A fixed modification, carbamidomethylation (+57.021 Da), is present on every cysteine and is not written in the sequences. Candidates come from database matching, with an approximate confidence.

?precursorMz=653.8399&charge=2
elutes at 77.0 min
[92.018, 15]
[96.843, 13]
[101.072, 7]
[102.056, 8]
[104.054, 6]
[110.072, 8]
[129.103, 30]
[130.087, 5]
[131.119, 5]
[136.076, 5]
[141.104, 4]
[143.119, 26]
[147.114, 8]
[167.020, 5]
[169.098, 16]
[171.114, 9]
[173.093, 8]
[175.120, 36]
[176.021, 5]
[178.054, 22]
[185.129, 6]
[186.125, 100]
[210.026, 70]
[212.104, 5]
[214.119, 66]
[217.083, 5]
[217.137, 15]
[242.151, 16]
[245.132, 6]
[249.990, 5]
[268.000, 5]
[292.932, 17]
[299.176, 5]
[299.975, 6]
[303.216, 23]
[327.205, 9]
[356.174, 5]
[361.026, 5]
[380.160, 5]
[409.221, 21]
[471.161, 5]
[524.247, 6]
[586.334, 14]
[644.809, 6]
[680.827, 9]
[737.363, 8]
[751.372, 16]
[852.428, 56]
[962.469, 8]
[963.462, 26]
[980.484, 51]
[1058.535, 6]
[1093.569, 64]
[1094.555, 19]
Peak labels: 175.120 is y1; 409.221 is y3; 524.247 is y4; 751.372 is y6; 852.428 is y7; 980.484 is y8; 1093.569 is y9; 214.119 is b2; 327.205 is b3; 962.469 is y8-H2O; 963.462 is y8-NH3; 186.125 is a2; 242.151 is int. LQ; 101.072 is immonium Q; 136.076 is immonium Y
What it could be:
  NVLQTNIDAYR, almost certain
Modifications: none; Theoretical neutral mass: 1305.6677 Da; Precursor error: -1.9 ppm; Matched intensity: 52%; Observed mass: 1305.665 Da; Residues whose order the peaks leave open: N1-V2, N6-I7, A9-Y10

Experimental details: The protease here was trypsin. MS instrument: Q Exactive.